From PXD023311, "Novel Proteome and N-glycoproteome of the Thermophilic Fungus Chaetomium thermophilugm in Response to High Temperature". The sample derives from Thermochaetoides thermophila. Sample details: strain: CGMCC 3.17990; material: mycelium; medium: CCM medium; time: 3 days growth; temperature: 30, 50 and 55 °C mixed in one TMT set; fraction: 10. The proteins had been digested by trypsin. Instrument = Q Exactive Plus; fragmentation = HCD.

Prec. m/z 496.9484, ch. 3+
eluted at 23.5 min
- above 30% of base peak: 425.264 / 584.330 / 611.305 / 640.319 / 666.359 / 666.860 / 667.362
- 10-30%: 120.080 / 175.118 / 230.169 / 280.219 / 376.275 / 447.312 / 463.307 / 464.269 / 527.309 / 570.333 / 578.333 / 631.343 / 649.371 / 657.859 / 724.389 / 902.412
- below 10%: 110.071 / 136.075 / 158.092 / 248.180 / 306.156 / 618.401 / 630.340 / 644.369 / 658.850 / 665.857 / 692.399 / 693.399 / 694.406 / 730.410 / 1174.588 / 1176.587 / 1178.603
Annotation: 120.080 [immonium F], 158.092 [y1-NH3], 175.118 [y1], 230.169 [whole tag], 425.264 [b3 2+], 527.309 [b5 2+], 584.330 [b6 2+], 640.319 [y5], 657.859 [b7 2+], 902.412 [y7]
Rank 1: [TMT6plex]-K[TMT6plex]FDFGNFR, probability 99%
Molecular formula: C65[13C]8H107N15[15N]2O16
Calculated mass: 1487.8291 Da
Precursor mass error: -3.8 ppm
Explained intensity: 30%
Backbone bonds with an ion: 5 of 7
Measured neutral mass: 1487.823 Da
Likely interfering peptide: [TMT6plex]-YAM[Oxidation]LLADSK[TMT6plex] [z=3] - 376.275 [y1], 463.307 [y2], 464.269 [b2], 578.333 [y3], 611.305 [b3], 649.371 [y4], 724.389 [b4]